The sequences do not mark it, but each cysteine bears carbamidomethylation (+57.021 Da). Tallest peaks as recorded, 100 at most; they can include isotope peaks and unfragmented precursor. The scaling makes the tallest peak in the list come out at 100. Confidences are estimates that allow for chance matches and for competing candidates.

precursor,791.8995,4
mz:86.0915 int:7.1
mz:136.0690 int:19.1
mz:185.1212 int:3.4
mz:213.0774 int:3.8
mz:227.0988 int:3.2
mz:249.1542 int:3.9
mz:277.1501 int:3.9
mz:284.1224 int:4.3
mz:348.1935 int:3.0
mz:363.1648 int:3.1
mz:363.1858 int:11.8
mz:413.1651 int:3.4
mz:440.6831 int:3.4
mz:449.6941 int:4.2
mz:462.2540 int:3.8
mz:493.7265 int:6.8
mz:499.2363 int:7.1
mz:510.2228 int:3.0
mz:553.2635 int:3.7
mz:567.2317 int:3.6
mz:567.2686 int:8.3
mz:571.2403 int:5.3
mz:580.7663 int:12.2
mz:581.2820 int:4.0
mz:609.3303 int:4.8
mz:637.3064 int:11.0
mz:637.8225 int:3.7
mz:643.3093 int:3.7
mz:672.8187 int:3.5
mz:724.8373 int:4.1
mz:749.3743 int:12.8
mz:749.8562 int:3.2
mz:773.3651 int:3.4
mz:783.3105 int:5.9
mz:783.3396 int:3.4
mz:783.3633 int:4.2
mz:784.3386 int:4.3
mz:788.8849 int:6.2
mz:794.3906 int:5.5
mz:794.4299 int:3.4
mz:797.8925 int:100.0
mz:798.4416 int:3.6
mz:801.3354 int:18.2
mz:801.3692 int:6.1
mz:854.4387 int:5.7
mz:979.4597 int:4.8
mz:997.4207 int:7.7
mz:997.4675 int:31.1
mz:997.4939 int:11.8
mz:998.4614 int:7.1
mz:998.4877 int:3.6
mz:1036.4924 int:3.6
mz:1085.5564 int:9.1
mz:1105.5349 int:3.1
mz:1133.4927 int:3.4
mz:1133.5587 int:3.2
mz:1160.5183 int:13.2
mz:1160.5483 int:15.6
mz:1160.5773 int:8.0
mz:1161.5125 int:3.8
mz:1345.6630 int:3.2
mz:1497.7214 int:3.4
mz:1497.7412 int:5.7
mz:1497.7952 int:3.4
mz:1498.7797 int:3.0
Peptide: SPEEGAETPVYLALLPPDAEGPHGQFVSEK (good, 90%)
PTMs: none | Molecular formula: C142H214N34O48 | Precursor mass error: +10.7 ppm | Intensity explained: 50% | Backbone bonds with an ion: 13 of 29 | Measured neutral mass: 3163.569 Da
What each peak is:
348.1935 internal YLA
363.1858 y3
462.2540 y4
510.2228 internal PPDAE
567.2686 internal PHGQF
571.2403 b6
609.3303 y5
643.3093 y12^2
783.3105 b8-H2O
788.8849 y15-H2O^2
794.3906 y7
797.8925 y15^2
801.3354 b8
854.4387 y16^2
979.4597 b10-H2O
997.4675 b10
1085.5564 y10
1160.5183 b11
1161.5125 b11 iso1
1497.7214 y14

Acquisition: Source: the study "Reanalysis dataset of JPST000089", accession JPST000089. The analysed material came from Homo sapiens. Sample conditions: strain: TIG-120; material: dermal fibroblast cells. The enzyme used for digestion was trypsin. Source instrument: TripleTOF 5600.